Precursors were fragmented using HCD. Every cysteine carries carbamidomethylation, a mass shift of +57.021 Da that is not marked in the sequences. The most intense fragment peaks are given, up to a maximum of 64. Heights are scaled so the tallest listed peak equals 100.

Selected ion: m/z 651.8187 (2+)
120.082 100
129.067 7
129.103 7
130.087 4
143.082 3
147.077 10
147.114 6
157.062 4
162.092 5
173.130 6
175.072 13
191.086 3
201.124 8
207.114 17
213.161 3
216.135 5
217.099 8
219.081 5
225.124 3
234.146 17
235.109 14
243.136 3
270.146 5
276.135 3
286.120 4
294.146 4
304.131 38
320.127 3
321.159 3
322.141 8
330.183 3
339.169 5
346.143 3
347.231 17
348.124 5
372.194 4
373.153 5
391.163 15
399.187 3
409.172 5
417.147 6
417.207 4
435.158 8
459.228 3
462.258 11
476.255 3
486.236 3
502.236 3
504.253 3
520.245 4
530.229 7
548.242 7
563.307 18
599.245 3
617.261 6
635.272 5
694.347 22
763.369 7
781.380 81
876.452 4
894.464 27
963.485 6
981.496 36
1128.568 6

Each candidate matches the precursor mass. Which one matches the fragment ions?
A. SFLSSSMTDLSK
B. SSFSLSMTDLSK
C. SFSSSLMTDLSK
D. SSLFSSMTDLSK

B, SSFSLSMTDLSK. Match counts for b and y ions: 8 for A, 13 for B, 11 for C and 9 for D.

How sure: 99%
Matched peaks: 147.114 -> y1; 234.146 -> y2; 347.231 -> y3; 462.258 -> y4; 563.307 -> y5; 694.347 -> y6; 781.380 -> y7; 894.464 -> y8; 981.496 -> y9; 1128.568 -> y10; 175.072 -> b2; 322.141 -> b3; 409.172 -> b4; 129.103 -> y1-H2O; 130.087 -> y1-NH3; 216.135 -> y2-H2O; 763.369 -> y7-H2O; 876.452 -> y8-H2O; 963.485 -> y9-H2O; 157.062 -> b2-H2O; 304.131 -> b3-H2O; 391.163 -> b4-H2O; 504.253 -> b5-H2O; 147.077 -> a2; 294.146 -> a3; 173.130 -> SL-CO internal; 191.086 -> SM-CO internal; 201.124 -> SL internal; 207.114 -> SF-CO internal; 217.099 -> SF-H2O internal; 219.081 -> SM internal; 235.109 -> SF internal; 320.127 -> SMT internal; 348.124 -> MTD internal; 435.158 -> SMTD internal; 120.082 -> Imm-F